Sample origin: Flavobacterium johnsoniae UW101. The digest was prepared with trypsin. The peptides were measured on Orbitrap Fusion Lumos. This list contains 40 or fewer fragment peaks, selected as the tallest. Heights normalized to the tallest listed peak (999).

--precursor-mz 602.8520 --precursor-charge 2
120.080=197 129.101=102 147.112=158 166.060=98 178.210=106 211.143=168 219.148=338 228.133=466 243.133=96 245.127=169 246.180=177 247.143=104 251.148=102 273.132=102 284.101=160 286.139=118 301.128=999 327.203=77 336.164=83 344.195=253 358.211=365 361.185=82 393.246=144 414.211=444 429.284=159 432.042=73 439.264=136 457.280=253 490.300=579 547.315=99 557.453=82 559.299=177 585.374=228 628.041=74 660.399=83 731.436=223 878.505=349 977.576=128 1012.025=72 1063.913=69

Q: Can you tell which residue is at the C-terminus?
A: K (lysine).

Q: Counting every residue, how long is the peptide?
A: Length: 11 residues.

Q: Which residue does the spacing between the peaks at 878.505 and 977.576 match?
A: The distance between the peaks is 99.071, which fits the residue mass of valine (V), 99.068.

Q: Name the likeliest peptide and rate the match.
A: LNVFAIANSKK
Reliability: high, 99%

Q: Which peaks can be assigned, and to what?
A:
- 120.080: F immonium
- 129.101: y_1-H2O
- 147.112: y_1
- 228.133: b_2
- 327.203: b_3
- 361.185: int. NVF
- 547.315: y_5
- 660.399: y_6
- 731.436: y_7
- 878.505: y_8
- 977.576: y_9

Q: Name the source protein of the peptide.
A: Aspartate kinase (Fjoh_1494, A5FJU6), residues 482 to 492.